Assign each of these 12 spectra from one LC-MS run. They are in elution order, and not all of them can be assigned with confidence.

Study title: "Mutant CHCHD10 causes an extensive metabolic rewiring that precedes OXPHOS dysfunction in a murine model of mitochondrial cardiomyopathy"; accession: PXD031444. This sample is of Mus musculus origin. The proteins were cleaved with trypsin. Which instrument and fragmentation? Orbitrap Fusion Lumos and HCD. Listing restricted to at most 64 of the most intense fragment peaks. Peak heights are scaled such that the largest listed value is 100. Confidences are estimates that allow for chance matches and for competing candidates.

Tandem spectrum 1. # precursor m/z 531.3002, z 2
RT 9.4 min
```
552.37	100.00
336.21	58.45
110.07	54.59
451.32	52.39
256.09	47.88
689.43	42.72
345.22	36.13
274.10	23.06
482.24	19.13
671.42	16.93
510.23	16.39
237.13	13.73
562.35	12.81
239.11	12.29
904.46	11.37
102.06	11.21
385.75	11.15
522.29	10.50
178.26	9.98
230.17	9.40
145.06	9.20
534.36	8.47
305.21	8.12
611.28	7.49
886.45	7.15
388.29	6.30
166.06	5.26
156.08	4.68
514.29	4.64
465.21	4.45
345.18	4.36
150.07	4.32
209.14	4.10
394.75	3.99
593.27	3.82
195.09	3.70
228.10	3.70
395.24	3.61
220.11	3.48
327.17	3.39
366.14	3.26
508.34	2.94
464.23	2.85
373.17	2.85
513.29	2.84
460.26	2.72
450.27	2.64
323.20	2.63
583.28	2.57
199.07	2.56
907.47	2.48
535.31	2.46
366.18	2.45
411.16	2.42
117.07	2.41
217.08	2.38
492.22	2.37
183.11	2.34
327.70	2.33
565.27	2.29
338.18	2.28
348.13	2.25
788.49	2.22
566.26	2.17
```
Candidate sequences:
1) GSEVHTK[+304.2071]	95%
Molecular formula: C39[13C]7H77N11[15N]2O15; Precursor mass error: +2.0 ppm; Intensity explained: 68%; Measured neutral mass: 1060.586 Da; Residues the ladder does not order: G1-S2
Peak labels: 102.06 [Imm-E], 110.07 [Imm-H], 117.07 [a2], 145.06 [b2], 199.07 [int SE-H2O], 209.14 [int VH-CO], 217.08 [int SE], 237.13 [int VH], 239.11 [int HT], 256.09 [b3-H2O], 274.10 [b3], 305.21 [tag ion], 338.18 [int VHT], 366.18 [int EVH], 373.17 [b4], 385.75 [y4-H2O^2], 394.75 [y4^2], 450.27 [y5-H2O^2], 451.32 [y1], 482.24 [a5], 492.22 [b5-H2O], 510.23 [b5], 522.29 [p-H2O^2], 534.36 [y2-H2O], 552.37 [y2], 583.28 [a6], 593.27 [b6-H2O], 611.28 [b6], 671.42 [y3-H2O], 689.43 [y3], 788.49 [y4]

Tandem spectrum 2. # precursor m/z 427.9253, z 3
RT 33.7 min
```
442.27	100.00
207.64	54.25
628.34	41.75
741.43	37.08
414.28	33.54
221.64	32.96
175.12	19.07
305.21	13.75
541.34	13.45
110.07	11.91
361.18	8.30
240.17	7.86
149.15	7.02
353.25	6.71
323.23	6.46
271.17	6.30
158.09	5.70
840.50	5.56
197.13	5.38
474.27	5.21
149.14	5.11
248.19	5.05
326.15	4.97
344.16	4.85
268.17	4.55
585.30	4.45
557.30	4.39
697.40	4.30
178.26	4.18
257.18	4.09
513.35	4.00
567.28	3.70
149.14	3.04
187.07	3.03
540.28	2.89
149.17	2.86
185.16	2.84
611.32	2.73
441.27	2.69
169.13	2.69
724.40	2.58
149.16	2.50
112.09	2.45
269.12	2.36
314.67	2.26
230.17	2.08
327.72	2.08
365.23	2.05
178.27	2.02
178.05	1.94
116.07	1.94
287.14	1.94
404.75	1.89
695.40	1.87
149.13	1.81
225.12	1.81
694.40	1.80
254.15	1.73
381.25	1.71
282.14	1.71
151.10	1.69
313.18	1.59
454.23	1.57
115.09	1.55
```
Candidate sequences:
1) [+304.2071]-HVLAT[-18.0106]LGER	90%
Molecular formula: C51[13C]7H97N15[15N]2O15; Precursor mass error: +1.2 ppm; Intensity explained: 71%; Measured neutral mass: 1280.754 Da; Residues the ladder does not order: G7-E8
Peak labels: 110.07 [Imm-H], 112.09 [Imm-R-NH3], 158.09 [y1-NH3], 169.13 [int T[-18.0106]L-CO], 175.12 [y1], 187.07 [int GE], 197.13 [int T[-18.0106]L], 221.64 [b1^2], 254.15 [int T[-18.0106]LG], 268.17 [int LAT[-18.0106]], 271.17 [b2^2], 287.14 [y2-NH3], 305.21 [tag ion], 314.67 [y6^2], 327.72 [b3^2], 344.16 [y3-NH3], 361.18 [y3], 381.25 [int LAT[-18.0106]L], 404.75 [b5^2], 414.28 [a1], 442.27 [b1], 474.27 [y4], 513.35 [a2], 540.28 [y5-NH3], 541.34 [b2], 557.30 [y5], 611.32 [y6-NH3], 628.34 [y6], 724.40 [y7-NH3], 741.43 [y7], 840.50 [y8]

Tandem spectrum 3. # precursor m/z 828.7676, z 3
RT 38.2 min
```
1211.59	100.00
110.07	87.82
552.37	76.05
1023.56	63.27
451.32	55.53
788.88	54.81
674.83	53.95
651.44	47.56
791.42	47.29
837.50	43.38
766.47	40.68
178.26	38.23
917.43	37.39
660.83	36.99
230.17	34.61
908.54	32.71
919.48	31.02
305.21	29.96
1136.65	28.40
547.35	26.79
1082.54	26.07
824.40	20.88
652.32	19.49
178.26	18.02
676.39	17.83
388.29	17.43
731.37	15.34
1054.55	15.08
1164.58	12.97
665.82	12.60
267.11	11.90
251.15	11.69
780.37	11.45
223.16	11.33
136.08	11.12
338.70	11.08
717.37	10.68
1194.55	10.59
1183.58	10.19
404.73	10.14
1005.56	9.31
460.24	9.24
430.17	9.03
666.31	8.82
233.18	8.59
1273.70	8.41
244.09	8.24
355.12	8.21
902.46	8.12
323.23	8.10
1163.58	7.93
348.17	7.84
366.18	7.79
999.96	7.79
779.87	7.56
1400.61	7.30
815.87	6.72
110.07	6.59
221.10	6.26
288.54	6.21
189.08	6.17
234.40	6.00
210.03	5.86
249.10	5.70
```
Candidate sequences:
1) NK[+304.2071]EDQYEHLDAADVTK[+304.2071]	98%
Molecular formula: C95[13C]14H172N24[15N]4O37; Precursor mass error: +0.8 ppm; Intensity explained: 79%; Measured neutral mass: 2483.281 Da; Residues the ladder does not order: N1-K2
Peak labels: 110.07 [Imm-H], 136.08 [Imm-Y], 223.16 [int HL-CO], 244.09 [int DQ], 249.10 [int EH-H2O], 251.15 [int HL], 267.11 [int EH], 305.21 [tag ion], 338.70 [b3^2], 366.18 [int HLD], 430.17 [int YEH], 451.32 [y1], 460.24 [b5^2], 547.35 [b2], 552.37 [y2], 651.44 [y3], 665.82 [b8-H2O^2], 666.31 [b8-NH3^2], 674.83 [b8^2], 676.39 [b3], 731.37 [b9^2], 766.47 [y4], 779.87 [b10-H2O^2], 780.37 [b10-NH3^2], 788.88 [b10^2], 791.42 [b4], 824.40 [b11^2], 837.50 [y5], 902.46 [b5-NH3], 908.54 [y6], 917.43 [b13^2], 919.48 [b5], 1005.56 [y7-H2O], 1023.56 [y7], 1054.55 [a6], 1082.54 [b6], 1136.65 [y8], 1183.58 [a7], 1194.55 [b7-NH3], 1211.59 [b7], 1273.70 [y9]

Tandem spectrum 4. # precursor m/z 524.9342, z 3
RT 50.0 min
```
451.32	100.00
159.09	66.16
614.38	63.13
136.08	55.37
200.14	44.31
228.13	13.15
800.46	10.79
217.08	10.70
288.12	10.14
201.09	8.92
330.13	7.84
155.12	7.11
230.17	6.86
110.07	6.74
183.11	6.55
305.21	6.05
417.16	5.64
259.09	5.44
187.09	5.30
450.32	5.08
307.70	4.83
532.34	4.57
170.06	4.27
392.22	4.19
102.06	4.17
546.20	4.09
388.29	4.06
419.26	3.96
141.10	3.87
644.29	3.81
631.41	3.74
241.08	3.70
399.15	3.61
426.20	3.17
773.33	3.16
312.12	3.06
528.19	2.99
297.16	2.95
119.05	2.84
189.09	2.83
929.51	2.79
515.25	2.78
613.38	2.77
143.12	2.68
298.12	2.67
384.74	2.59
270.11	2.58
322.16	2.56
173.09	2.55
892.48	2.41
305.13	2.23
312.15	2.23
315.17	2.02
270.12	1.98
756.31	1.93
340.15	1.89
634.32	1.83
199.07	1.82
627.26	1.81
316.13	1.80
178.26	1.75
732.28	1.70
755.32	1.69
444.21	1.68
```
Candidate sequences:
1) NISEAEEWYK[+304.2071]	99%
Molecular formula: C65[13C]7H106N14[15N]2O23; Precursor mass error: +1.0 ppm; Intensity explained: 82%; Measured neutral mass: 1571.781 Da; Residues the ladder does not order: N1-I2
Peak labels: 102.06 [Imm-E], 136.08 [Imm-Y], 159.09 [Imm-W], 173.09 [int EA-CO], 189.09 [int SE-CO], 199.07 [int SE-H2O], 200.14 [a2], 201.09 [int EA], 217.08 [int SE], 228.13 [b2], 241.08 [int EE-H2O], 259.09 [int EE], 270.11 [int SEA-H2O], 288.12 [int SEA], 297.16 [b3-H2O], 298.12 [int EW-H2O], 305.21 [tag ion], 307.70 [y2^2], 312.12 [int EAE-H2O], 315.17 [b3], 316.13 [int EW], 330.13 [int EAE], 392.22 [y3-NH3^2], 417.16 [int SEAE], 426.20 [b4-H2O], 444.21 [b4], 451.32 [y1], 515.25 [b5], 614.38 [y2], 627.26 [b6-NH3], 644.29 [b6], 755.32 [b7-H2O], 756.31 [b7-NH3], 773.33 [b7], 800.46 [y3], 929.51 [y4]

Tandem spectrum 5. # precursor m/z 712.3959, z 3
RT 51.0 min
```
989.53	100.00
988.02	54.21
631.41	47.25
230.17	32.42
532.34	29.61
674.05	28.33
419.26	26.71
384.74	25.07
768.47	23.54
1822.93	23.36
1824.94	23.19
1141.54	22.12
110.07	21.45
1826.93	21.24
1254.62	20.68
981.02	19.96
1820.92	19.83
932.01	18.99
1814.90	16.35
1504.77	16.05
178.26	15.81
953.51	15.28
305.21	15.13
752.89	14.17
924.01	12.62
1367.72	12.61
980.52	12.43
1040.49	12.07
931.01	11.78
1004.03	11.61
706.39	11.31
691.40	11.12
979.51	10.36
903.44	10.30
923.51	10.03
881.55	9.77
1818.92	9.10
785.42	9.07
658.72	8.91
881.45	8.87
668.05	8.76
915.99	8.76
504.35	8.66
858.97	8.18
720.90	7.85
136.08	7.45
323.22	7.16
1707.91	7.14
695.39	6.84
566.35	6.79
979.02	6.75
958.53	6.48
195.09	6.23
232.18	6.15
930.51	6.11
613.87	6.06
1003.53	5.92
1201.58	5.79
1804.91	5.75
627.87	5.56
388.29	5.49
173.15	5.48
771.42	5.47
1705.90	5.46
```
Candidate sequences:
1) [+304.2071]-NLVHIITHGEEK[+304.2071]D and a sodium ion in place of a proton (+21.982 Da), position not fixed by the fragments	90%
Measured neutral mass: 2134.166 Da
Peak labels: 110.07 [Imm-H], 305.21 [tag ion], 384.74 [b4^2], 419.26 [b1], 504.35 [a2], 532.34 [b2], 566.35 [y2], 631.41 [b3], 695.39 [y3], 706.39 [p-H2O^3], 720.90 [b10^2], 752.89 [y10^2], 768.47 [b4], 785.42 [b11^2], 858.97 [y12^2], 881.55 [b5], 903.44 [y5], 1040.49 [y6], 1141.54 [y7], 1254.62 [y8], 1367.72 [y9], 1504.77 [y10]

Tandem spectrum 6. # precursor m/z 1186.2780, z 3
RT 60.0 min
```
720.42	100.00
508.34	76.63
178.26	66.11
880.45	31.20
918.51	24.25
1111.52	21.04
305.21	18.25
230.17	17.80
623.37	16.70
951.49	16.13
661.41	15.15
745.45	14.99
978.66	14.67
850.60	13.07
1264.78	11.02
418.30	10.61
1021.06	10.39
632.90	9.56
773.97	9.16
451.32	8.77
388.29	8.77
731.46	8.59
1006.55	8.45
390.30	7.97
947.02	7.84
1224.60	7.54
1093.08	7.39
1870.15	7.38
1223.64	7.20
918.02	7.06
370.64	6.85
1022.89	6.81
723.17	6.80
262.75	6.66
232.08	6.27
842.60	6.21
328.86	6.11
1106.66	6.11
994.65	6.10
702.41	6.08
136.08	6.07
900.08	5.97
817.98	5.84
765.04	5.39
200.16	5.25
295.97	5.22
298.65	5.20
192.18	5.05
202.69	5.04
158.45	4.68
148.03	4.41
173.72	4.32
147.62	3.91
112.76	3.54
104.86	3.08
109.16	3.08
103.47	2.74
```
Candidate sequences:
1) [+304.2071]-LK[+304.2071]QGTQGPAGSSN[+0.9840]GFYEIC[+57.0215]AC[+57.0215]PDGK[+304.2071] as its M+1 isotope	90%
Molecular formula: C135[13C]21H246N34[15N]6O49S2; Intensity explained: 63%; Measured neutral mass: 3555.812 Da (M+1 peak); Residues the ladder does not order: G4-Q6, P8-A9, S11-N13, F15-E17
Peak labels: 136.08 [Imm-Y], 232.08 [int C[+57.0215]A], 305.21 [tag ion], 390.30 [a1], 418.30 [b1], 451.32 [y1], 508.34 [y2], 623.37 [y3], 632.90 [b6^2], 661.41 [b7^2], 702.41 [y4-H2O], 720.42 [y4], 745.45 [b9^2], 773.97 [b10^2], 850.60 [b2], 880.45 [y5], 918.51 [b13^2], 947.02 [b14^2], 951.49 [y6], 978.66 [b3], 1093.08 [b16-H2O^2], 1111.52 [y7], 1224.60 [y8], 1264.78 [b6]

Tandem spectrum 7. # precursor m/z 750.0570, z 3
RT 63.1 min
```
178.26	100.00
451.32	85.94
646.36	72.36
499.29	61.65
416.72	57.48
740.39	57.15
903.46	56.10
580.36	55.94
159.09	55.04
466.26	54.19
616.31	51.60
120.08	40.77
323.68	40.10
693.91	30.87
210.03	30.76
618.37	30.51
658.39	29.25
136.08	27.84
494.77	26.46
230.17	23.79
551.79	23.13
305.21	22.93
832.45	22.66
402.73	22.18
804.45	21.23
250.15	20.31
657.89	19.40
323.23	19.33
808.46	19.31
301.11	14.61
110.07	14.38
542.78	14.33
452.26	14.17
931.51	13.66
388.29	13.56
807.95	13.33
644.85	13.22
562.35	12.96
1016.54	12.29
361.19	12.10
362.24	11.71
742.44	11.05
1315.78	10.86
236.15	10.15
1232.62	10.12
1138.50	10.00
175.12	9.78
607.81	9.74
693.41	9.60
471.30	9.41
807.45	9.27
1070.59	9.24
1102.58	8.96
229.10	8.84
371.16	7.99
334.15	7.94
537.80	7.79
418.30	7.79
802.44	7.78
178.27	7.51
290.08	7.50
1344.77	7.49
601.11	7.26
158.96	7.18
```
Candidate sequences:
1) [+304.2071]-GHFWVGNELYC[+57.0215]EK[+304.2071] as its M+1 isotope	99%
Molecular formula: C91[13C]14H153N21[15N]4O27S; Intensity explained: 66%; Measured neutral mass: 2247.149 Da (M+1 peak); Residues the ladder does not order: none
Peak labels: 110.07 [Imm-H], 120.08 [Imm-F], 136.08 [Imm-Y], 159.09 [Imm-W], 250.15 [b2^2], 290.08 [int C[+57.0215]E], 301.11 [int GNE], 305.21 [tag ion], 323.68 [b3^2], 334.15 [int FW], 362.24 [b1], 416.72 [b4^2], 451.32 [y1], 466.26 [b5^2], 471.30 [a2], 494.77 [b6^2], 499.29 [b2], 542.78 [b7-H2O^2], 551.79 [b7^2], 562.35 [y2-H2O], 580.36 [y2], 616.31 [b8^2], 618.37 [a3], 646.36 [b3], 740.39 [y3], 804.45 [a4], 832.45 [b4], 903.46 [y4], 931.51 [b5], 1016.54 [y5], 1102.58 [b7]

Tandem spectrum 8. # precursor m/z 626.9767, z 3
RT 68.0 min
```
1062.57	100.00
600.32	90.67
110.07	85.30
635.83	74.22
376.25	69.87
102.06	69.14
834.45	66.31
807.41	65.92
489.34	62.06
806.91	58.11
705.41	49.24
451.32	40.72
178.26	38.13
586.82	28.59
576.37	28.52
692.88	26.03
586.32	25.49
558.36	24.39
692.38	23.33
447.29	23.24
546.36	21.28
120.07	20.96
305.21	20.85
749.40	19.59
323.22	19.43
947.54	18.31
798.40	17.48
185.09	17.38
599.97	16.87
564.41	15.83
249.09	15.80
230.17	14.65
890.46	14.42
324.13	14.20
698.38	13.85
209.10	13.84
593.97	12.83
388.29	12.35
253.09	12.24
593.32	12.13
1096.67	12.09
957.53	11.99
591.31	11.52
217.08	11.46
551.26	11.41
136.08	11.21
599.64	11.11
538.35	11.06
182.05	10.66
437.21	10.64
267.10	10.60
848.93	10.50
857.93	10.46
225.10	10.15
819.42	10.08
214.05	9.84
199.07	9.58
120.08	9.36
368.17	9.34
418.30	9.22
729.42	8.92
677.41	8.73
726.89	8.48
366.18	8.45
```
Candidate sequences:
1) [+304.2071]-AISEELDHALNDM[+15.9949]T	99%
Molecular formula: C72[13C]7H128N18[15N]2O30S; Precursor mass error: +4.3 ppm; Intensity explained: 70%; Measured neutral mass: 1877.908 Da; Residues the ladder does not order: none
Peak labels: 102.06 [y1-H2O], 110.07 [Imm-H], 120.07 [y1], 199.07 [int SE-H2O], 209.10 [int HA], 217.08 [int SE], 225.10 [int DH-CO], 249.09 [y2-H2O], 253.09 [int DH], 267.10 [y2], 305.21 [tag ion], 324.13 [int DHA], 366.18 [int LDH], 376.25 [b1], 437.21 [int LDHA], 489.34 [b2], 558.36 [b3-H2O], 576.37 [b3], 591.31 [b8-H2O^2], 600.32 [b8^2], 635.83 [b9^2], 677.41 [a4], 692.38 [b10^2], 692.88 [b10^2+i], 705.41 [b4], 749.40 [b11^2], 798.40 [b12-NH3^2], 806.91 [b12^2], 807.41 [b12^2+i], 834.45 [b5], 947.54 [b6], 1062.57 [b7]

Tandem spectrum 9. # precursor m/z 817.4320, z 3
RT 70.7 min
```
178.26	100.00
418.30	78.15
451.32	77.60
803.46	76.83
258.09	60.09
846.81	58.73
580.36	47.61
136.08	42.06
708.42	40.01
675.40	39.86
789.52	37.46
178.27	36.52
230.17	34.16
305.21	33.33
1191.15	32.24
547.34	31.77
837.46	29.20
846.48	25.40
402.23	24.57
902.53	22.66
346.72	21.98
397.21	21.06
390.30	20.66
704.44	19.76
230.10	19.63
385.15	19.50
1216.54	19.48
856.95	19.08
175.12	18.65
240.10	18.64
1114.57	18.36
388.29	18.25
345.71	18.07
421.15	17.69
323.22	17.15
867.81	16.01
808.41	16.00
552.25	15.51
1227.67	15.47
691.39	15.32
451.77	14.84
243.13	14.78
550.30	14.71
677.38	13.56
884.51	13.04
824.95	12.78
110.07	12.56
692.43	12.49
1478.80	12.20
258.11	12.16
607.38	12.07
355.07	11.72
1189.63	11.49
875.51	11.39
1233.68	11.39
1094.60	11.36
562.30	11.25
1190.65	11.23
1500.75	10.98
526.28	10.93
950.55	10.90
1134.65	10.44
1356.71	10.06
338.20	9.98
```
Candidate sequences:
1) [+304.2071]-LEQQVD[-18.0106]DLEGSLEQEK[+304.2071]	45%
2) [+304.2071]-LEQQVDD[-18.0106]LEGSLEQEK[+304.2071]	45%
Measured neutral mass: 2449.274 Da
Peak labels, assuming the first: 305.21 [tag ion], 345.71 [y3-H2O^2], 390.30 [a1], 418.30 [b1], 451.32 [y1], 547.34 [b2], 580.36 [y2], 675.40 [b3], 691.39 [y3-NH3], 708.42 [y3], 803.46 [b4], 837.46 [y4], 884.51 [b5-H2O], 902.53 [b5], 950.55 [y5], 1094.60 [y7], 1114.57 [b7], 1227.67 [b8], 1356.71 [b9], 1500.75 [b11]

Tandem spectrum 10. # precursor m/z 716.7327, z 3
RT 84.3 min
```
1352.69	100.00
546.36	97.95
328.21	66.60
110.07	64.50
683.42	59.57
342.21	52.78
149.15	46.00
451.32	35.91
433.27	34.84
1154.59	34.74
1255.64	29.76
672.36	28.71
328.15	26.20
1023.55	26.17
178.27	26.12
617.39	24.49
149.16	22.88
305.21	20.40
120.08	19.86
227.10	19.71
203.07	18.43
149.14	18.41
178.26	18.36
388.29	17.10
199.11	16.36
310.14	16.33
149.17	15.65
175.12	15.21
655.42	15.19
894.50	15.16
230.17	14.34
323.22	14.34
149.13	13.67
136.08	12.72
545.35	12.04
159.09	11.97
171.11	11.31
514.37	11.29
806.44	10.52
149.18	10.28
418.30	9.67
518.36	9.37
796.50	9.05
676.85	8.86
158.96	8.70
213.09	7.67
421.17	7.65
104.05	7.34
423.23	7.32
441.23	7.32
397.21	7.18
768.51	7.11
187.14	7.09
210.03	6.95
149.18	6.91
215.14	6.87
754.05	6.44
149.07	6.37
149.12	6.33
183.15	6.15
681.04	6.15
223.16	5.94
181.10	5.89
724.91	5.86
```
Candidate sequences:
1) [+304.2071]-QLHIPTMEN[-17.0265]GPELILR	70%
Measured neutral mass: 2147.176 Da
Peak labels: 104.05 [Imm-M], 110.07 [Imm-H], 171.11 [int PT-CO], 175.12 [y1], 181.10 [int PT-H2O], 199.11 [int PT], 227.10 [int PE], 305.21 [tag ion], 342.21 [b3^2], 397.21 [int GPEL], 433.27 [b1], 514.37 [y4], 518.36 [a2], 546.36 [b2], 655.42 [a3], 676.85 [y12^2], 683.42 [b3], 768.51 [a4], 796.50 [b4], 894.50 [y8], 1023.55 [y9], 1154.59 [y10], 1255.64 [y11], 1352.69 [y12]

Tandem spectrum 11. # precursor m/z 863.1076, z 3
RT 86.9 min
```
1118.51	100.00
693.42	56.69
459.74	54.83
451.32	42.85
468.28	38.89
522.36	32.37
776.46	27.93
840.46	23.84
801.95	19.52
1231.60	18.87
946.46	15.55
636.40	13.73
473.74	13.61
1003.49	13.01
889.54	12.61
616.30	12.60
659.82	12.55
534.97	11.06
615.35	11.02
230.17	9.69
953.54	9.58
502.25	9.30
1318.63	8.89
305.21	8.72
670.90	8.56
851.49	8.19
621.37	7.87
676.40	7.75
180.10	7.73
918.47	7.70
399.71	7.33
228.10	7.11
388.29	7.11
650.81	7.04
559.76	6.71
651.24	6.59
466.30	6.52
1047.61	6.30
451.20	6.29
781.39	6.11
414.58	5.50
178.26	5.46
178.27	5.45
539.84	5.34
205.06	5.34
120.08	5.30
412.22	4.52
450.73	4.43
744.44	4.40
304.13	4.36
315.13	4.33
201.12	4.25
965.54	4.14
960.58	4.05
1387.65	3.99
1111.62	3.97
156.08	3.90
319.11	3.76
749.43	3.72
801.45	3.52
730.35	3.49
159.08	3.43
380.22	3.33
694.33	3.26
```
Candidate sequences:
1) [+304.2071]-YFD[-18.0106]SFGDLSSASAIM[+15.9949]GNAK[+304.2071]	60%
2) [+304.2071]-YFDS[-18.0106]FGDLSSASAIM[+15.9949]GNAK[+304.2071]	30%
Measured neutral mass: 2586.301 Da
Peak labels, assuming the first: 120.08 [Imm-F], 159.08 [int SA], 201.12 [int LS], 205.06 [int M[+15.9949]G], 305.21 [tag ion], 319.11 [int M[+15.9949]GN], 412.22 [y5-NH3^2], 451.32 [y1], 468.28 [b1], 522.36 [y2], 615.35 [b2], 636.40 [y3], 676.40 [y4-NH3], 693.42 [y4], 776.46 [y5-CH4SO], 781.39 [b4-H2O], 840.46 [y5], 889.54 [y6-CH4SO], 918.47 [a5], 946.46 [b5], 953.54 [y6], 960.58 [y7-CH4SO], 1003.49 [b6], 1047.61 [y8-CH4SO], 1111.62 [y8], 1118.51 [b7], 1231.60 [b8], 1318.63 [b9], 1387.65 [b10-H2O]

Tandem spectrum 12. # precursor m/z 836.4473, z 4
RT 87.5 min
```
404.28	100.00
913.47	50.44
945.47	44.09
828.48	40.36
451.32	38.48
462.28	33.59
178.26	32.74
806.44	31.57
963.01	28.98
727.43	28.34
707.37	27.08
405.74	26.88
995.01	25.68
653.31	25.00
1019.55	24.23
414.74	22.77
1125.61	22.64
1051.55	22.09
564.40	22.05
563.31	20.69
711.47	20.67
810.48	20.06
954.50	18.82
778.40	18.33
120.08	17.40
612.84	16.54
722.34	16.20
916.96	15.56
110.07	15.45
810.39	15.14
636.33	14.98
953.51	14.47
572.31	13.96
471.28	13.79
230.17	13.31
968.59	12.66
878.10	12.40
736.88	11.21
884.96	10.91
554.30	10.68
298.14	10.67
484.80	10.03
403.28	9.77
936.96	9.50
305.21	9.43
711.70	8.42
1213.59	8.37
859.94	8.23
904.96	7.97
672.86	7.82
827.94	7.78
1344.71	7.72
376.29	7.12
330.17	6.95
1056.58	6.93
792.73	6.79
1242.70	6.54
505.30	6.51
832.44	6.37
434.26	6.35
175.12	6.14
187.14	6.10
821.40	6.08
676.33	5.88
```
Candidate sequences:
1) [+304.2071]-EAMAVFMEHSFK[+304.2071]DENQQFLK[+304.2071] as its M+1 isotope	95%
Molecular formula: C132[13C]21H236N30[15N]6O42S2; Intensity explained: 23%; Measured neutral mass: 3341.760 Da (M+1 peak); Residues the ladder does not order: M7-E8, H9-Q17
Peak labels: 110.07 [Imm-H], 120.08 [Imm-F], 305.21 [tag ion], 434.26 [b1], 451.32 [y1], 505.30 [b2], 564.40 [y2], 636.33 [b3], 707.37 [b4], 711.47 [y3], 806.44 [b5], 953.51 [b6], 954.50 [b6+i], 1056.58 [y12-NH3^2], 1213.59 [b8], 1344.71 [y17-H2O^2]